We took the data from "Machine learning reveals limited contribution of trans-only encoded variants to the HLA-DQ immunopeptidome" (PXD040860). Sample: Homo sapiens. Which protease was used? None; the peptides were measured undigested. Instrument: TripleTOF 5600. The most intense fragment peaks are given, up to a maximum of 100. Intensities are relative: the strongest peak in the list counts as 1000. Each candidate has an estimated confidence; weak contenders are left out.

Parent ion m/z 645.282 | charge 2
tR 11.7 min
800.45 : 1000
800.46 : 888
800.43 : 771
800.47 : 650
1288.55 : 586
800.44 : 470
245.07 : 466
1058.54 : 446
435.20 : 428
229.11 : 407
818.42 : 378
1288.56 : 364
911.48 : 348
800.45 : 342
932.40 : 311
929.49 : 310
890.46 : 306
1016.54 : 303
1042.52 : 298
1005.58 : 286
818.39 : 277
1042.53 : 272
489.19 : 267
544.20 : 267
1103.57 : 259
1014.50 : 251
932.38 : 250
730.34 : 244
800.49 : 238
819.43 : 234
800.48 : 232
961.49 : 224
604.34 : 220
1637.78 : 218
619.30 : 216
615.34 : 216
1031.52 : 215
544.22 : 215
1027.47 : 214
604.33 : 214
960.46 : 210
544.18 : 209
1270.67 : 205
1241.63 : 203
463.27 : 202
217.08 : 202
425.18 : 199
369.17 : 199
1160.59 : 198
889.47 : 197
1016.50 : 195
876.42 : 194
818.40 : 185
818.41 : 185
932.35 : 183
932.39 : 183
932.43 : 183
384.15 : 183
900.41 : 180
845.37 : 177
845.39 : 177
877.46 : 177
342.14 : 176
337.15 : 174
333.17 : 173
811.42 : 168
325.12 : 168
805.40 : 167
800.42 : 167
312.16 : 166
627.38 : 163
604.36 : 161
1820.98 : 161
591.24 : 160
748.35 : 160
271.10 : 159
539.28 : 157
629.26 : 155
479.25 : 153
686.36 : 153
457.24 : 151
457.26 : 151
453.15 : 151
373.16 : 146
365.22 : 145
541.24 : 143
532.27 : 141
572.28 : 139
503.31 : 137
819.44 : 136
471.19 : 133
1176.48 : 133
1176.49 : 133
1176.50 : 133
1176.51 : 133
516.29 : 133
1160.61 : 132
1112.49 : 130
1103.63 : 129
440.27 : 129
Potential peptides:
#1 IDESSLTGESDH - 90%
Mods: none; Formula: C51H80N14O25; Intensity explained: 6%; Bond coverage: 7 of 11; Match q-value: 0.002; Neutral mass: 1288.549 Da; Residues whose order the peaks leave open: S5-T7, G8-E9, D11-H12
Marked peaks:
y2: 271.10
y5: 544.20
y8: 845.37
y9: 932.39
y11: 1176.48
b2: 229.11
b9: 932.43